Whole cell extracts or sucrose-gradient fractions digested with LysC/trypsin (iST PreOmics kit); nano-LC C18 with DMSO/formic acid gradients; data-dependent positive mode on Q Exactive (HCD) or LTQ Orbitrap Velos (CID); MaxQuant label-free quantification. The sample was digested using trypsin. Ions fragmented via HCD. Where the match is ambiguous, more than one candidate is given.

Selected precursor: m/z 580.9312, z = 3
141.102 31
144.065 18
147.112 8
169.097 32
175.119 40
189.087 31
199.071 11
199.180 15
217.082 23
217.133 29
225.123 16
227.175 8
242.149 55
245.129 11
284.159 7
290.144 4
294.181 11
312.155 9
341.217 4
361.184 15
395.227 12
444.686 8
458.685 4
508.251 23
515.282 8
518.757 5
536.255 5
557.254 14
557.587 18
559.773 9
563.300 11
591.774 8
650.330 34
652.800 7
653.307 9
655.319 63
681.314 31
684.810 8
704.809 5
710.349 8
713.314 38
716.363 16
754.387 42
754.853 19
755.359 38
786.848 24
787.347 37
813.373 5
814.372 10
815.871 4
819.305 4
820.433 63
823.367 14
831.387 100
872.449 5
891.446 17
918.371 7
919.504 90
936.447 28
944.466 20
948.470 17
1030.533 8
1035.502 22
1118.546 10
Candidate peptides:
1) APFGGEM(+15.99)SGHVFFADR [confident, 99%]
Calculated mass: 1739.7726 Da
Share of listed intensity explained: 39%
Cleavages seen: 13 of 15
Observed mass: 1739.772 Da
Residues whose order the peaks leave open: G4-E6
Peaks accounted for: y_5 655.319, y_6 754.387, y_1 175.119, y_13++ 713.314, y_14++ isotope 787.347, b_2 169.097, y_13-CH4SO++ 681.314, a_2 141.102, y_14++ 786.848, y_4 508.251, y_9 1035.502, y_14-CH4SO++ 754.853, y_15+++ isotope 557.587, y_7 891.446, y_8 948.470, y_3 361.184, y_15+++ 557.254, y_10-CH4SO++ 559.773, y_10++ 591.774, y_2 290.144